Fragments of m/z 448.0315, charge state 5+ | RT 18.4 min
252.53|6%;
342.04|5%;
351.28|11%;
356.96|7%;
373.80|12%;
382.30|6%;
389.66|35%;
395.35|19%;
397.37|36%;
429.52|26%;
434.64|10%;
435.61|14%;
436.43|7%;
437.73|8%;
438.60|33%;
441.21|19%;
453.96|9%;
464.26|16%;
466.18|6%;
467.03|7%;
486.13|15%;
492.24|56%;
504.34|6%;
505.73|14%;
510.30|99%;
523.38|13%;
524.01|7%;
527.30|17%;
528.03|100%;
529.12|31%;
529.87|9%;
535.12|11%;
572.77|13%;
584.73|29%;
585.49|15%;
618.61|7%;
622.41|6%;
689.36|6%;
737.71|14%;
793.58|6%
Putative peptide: KAPSHLEPAHDFISGSQMKR
Match probability: 0.99
Modifications: none
Mass error: -0.3 ppm
Intensity explained: 28%
Protein: Uncharacterized protein YuaE (yuaE, O32078)
Precursor neutral mass: 2235.121 Da
Stretches of unproven order: K1-H5, L6-E7, P8-A9, F12-I13, S14-R20
Ion assignments: y13+++ 492.24, y7++ 397.37, y10++ 584.73, b11+++ 395.35, y9++ 527.30, y13++ 737.71, y15+++ 572.77, b10++ or y14+++ 535.12, b5-NH3 504.34, b7++ 382.30, b9++ 466.18

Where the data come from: Material from Bacillus subtilis subsp. subtilis str. 168 was analysed. Experimental condition: strain: 168 trp+; material: cells (intracellular proteins); extract: Arg-C digest; method: LTQ Orbitrap Elite, CID. Fragmentation by CID. Fragment tolerance: 0.5 m/z.